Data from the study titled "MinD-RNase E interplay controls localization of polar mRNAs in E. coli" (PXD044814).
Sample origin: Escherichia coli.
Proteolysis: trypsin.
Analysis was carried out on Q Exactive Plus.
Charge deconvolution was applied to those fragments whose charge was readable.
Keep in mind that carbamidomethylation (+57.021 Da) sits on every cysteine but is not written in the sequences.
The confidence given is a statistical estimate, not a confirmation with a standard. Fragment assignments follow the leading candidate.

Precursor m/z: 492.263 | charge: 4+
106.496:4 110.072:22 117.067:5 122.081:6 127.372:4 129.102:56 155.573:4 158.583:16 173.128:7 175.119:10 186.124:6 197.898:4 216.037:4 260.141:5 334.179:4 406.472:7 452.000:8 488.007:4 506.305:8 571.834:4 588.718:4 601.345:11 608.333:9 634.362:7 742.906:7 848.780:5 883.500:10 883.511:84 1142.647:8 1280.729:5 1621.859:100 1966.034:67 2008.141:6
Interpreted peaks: 175.119: y1 +R, 601.345: y6, 883.511: y9 +PGK, 506.305: y10^2 +K, 1142.647: y11 +M, 571.834: y11^2, 742.906: y14^2 +NVE, 1621.859: y15 +H, 117.067: a2, 488.007: precursor-NH3^4, 1966.034: precursor, 186.124: internal-GK, 260.141: internal-MK, 110.072: imm. H
Rank 1: GSTVHNVEMKPGKGGQLAR, 90%
Molecular formula: C82H140N28O26S | Intensity explained: 67% | Bond coverage: 7 of 18 | Peptide ends: one end was not made by the enzyme | Order taken from the database: G1-V4, N6-E8, P11-K13, G14-A18